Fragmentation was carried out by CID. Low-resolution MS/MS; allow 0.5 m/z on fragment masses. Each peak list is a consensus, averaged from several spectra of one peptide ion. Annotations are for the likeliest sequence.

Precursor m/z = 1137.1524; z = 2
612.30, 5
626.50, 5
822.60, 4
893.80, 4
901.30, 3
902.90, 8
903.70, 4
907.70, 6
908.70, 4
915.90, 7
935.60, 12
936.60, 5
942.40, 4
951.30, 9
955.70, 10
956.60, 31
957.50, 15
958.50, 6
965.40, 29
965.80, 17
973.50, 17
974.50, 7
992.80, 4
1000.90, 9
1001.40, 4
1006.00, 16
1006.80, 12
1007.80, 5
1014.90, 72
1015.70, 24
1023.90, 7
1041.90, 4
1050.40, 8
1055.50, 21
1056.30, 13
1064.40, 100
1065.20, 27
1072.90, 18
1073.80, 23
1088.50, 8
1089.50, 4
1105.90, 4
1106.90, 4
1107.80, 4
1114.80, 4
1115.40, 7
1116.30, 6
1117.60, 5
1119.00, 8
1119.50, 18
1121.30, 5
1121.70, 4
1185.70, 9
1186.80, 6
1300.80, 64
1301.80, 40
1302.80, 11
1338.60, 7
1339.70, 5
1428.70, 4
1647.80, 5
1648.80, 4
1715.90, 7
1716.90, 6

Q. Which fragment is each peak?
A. 973.50: y9; 1088.50: y10 +D; 1338.60: y12 +HI; 626.50: b5; 822.60: b7 +PV; 935.60: b8 +I; 1185.70: b10 +HI; 1300.80: b11 +D; 1428.70: b12 +Q; 1715.90: b15 +TGE; 1064.40: b19^2+; 907.70: a8; 1014.90: b18^2+ or y18-18^2+; 936.60: b8 iso1; 974.50: y9 iso1; 1089.50: y10 iso1; 1186.80: b10 iso1; 1301.80: b11 iso1; 1339.70: y12 iso1; 1716.90: b15 iso1

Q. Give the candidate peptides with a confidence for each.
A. {"VKLERPVIHIDQTGENVVVK": "secure"}

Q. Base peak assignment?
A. m/z 1064.40, ion b19^2+, the first 19 residues (VKLERPVIHIDQTGENVVV), charge 2+.

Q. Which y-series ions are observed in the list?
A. y9, y10 and y12.